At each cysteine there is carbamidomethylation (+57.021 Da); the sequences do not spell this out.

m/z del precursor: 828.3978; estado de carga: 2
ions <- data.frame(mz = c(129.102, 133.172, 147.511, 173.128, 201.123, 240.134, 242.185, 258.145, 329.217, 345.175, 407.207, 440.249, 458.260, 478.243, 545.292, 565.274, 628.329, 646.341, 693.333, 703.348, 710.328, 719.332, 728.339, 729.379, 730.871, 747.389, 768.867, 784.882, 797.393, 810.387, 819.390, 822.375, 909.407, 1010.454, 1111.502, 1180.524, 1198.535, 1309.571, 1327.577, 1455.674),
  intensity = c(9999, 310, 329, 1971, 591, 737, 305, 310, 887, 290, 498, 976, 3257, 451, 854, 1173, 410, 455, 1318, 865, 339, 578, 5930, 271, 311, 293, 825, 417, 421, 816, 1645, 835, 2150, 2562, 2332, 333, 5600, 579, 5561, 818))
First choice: SLKESTTSEQSARMT (prob. 99%)
Calculated monoisotopic mass: 1654.7832 Da
Intensity explained: 79%
Bond coverage: 14 of 14
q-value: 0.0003
Protein match: ATP synthase F(1) complex subunit gamma, mitochondrial (ATP5F1C, P36542)
Location: 241-255
Organism: Homo sapiens
Order not shown by the fragments: none
Peak annotations: a2 = 173.13; b2 = 201.12; int(KE-H2O) = 240.13; int(LK) = 242.19; int(KE) = 258.15; b3 = 329.22; int(KES) = 345.18; y3 = 407.21; b4-H2O = 440.25; b4 = 458.26; y4 = 478.24; b5 = 545.29; y5 = 565.27; b6-H2O = 628.33; b6 = 646.34; y6 = 693.33; b13++ = 703.35; y13-H2O++ = 719.33; y13++ = 728.34; b7-H2O = 729.38; b7 = 747.39; b14++ = 768.87; y14++ = 784.88; precursor-H2O++ = 819.39; y7 = 822.38; y8 = 909.41; y9 = 1010.45; y10 = 1111.50; y11-H2O = 1180.52; y11 = 1198.54; y12-H2O = 1309.57; y12 = 1327.58; y13 = 1455.67

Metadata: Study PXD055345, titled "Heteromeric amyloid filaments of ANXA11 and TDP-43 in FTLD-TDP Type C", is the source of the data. organism=Homo sapiens. Experimental condition: material: prefrontal cortex, sarkosyl-insoluble filament extract; clinical group: FTLD-TDP type C; extract: sarkosyl-insoluble, chymotrypsin digest; fraction: 1. The protease here was chymotrypsin. Spectra were acquired by HCD fragmentation; the instrument was Q Exactive Plus.